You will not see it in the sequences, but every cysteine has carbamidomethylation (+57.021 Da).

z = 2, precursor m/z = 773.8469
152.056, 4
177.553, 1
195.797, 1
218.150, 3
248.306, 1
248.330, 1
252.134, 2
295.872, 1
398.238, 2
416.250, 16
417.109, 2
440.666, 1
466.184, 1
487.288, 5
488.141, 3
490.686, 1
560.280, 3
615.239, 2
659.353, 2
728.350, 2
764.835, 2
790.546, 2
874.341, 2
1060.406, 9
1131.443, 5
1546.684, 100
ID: SKSIGCIYESCDK [tentative]
Peak annotations:
b4-H2O: 398.238
b4: 416.250
prec-H2O++: 764.835
y9: 1131.443
prec: 1546.684

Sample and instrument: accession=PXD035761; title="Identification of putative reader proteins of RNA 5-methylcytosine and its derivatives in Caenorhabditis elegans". The sample originates from Caenorhabditis elegans. The sample: material: whole worm lysate, RNA bait pulldown; time: gravid adult; medium: NGM plates with E. coli HB101. Protease used: trypsin. The data come from Q Exactive. Fragments with a clear isotope pattern were recalculated as singly charged ions.